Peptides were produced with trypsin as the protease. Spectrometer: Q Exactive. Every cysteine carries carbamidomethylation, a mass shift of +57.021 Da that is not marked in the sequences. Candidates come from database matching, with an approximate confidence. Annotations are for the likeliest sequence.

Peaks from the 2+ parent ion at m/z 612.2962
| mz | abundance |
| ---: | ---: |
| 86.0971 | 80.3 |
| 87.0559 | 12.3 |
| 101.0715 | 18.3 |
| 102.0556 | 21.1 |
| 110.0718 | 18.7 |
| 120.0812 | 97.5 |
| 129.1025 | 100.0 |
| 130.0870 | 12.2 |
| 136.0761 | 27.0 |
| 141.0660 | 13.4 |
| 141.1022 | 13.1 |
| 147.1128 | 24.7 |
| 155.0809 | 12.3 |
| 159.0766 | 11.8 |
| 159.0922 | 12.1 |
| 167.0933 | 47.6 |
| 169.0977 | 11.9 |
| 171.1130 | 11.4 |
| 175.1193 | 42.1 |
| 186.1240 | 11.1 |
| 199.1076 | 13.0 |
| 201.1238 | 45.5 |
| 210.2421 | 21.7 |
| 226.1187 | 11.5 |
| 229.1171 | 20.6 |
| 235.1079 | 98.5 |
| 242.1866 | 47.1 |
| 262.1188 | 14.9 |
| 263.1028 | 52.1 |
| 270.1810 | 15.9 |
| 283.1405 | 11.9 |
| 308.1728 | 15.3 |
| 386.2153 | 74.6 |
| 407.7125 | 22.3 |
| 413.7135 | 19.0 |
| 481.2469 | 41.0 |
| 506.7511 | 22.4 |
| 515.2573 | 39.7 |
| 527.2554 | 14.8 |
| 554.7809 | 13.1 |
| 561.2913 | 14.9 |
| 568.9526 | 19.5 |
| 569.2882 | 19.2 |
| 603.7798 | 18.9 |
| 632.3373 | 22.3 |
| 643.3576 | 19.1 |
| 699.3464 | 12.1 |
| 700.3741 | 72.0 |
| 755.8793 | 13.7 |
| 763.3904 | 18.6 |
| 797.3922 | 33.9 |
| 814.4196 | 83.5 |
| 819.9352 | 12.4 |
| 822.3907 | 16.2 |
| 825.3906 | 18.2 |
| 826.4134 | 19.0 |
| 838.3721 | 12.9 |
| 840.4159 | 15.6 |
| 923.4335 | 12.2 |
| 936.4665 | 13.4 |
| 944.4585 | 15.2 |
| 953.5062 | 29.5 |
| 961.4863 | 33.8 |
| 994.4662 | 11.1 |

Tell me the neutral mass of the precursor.
1222.578 Da, the result of (m/z minus 1.00728) times 2.

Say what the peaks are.
175.1193 y1, 386.2153 y3, 515.2573 y4, 643.3576 y5, 700.3741 y6, 814.4196 y7, 407.7125 y7^2+, 961.4863 y8, 481.2469 y8^2+, 554.7809 y9^2+, 263.1028 b2, 838.3721 b7, 797.3922 y7-NH3, 944.4585 y8-NH3, 235.1079 a2, 603.7798 prec-NH3^2+, 186.1240 int GK, 262.1188 int FN, 87.0559 Imm-N, 102.0556 Imm-E, 120.0812 Imm-F

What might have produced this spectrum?
  DFFNGKEPNR - 99%

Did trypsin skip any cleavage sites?
Yes: after K6 (1 in all).